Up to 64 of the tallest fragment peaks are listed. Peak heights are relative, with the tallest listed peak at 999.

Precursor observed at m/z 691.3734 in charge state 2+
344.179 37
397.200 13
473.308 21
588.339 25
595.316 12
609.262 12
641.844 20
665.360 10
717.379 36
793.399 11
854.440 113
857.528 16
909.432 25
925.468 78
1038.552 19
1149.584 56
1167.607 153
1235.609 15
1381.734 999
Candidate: TIELAHEN[Deamidated]GIGVK
Confidence: firm, 99%
Mods: deamidation on N8
Calculated mass: 1380.7249 Da
Precursor error: +5.3 ppm
Share of listed intensity explained: 95%
Cleavages seen: 8 of 12
Marked peaks: {"344.179": "b3", "473.308": "y5", "588.339": "y6", "665.360": "b6", "717.379": "y7", "854.440": "y8", "909.432": "b8", "925.468": "y9", "1038.552": "y10", "1149.584": "y11-H2O", "1167.607": "y11", "1235.609": "b12", "1381.734": "precursor"}

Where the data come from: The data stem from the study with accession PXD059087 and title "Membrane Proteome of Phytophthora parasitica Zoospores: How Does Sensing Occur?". Sample origin: Phytophthora nicotianae. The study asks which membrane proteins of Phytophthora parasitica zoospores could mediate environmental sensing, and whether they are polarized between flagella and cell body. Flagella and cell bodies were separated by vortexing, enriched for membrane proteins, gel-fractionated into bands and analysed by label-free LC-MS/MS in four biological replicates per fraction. Experimental condition: material: zoospore cell body membrane fraction; time: zoospore stage; medium: V8 liquid medium, then 2% water agar for 7 days, zoospores released in water; extract: membrane-enriched (Mem-PER), SDS-PAGE gel band in-gel tryptic digest. Proteolytic enzyme: trypsin. Data acquired on timsTOF Pro.